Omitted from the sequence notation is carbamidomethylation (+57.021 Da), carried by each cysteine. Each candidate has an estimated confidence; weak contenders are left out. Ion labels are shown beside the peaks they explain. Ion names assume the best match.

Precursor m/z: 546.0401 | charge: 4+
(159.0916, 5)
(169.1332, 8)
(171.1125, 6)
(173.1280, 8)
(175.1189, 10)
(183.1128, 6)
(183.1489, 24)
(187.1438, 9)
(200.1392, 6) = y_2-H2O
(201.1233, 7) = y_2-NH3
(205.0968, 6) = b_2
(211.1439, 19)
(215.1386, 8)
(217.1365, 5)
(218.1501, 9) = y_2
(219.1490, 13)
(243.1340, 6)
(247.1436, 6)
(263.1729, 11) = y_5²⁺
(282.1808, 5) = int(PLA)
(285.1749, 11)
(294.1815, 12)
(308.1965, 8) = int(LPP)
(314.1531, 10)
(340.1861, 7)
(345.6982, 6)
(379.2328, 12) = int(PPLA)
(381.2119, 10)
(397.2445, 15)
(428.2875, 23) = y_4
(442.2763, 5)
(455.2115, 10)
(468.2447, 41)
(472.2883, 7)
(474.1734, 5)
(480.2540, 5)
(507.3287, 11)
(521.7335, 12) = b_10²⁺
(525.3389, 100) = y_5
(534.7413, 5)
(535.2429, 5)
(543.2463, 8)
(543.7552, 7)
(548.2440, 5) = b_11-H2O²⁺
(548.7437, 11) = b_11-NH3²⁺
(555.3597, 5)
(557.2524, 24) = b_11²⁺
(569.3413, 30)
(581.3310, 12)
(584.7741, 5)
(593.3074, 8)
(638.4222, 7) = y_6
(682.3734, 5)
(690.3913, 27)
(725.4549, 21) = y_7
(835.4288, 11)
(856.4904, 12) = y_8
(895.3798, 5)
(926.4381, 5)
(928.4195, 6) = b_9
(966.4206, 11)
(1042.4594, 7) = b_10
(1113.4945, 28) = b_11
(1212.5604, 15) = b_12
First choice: FGLETGHDANAVLMSLPPLAK
Match probability: 99%
PTMs: none | Calculated mass: 2180.1300 Da | Share of listed intensity explained: 43% | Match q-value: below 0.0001 | Protein: coproporphyrinogen oxidase (hemF, Q5LMB0) | Residues: 272-292 | Observed mass: 2180.131 Da | Residues whose order the peaks leave open: F1-G2, L3-A9, P18-L19, A20-K21

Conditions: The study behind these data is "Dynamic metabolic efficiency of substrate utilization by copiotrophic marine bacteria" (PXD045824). The study covers Alteromonas macleodii and Ruegeria pomeroyi DSS-3. Sample conditions: strain: DSS-3; material: cells; medium: acetate. The peptides result from digestion with trypsin. MS instrument: Orbitrap Fusion.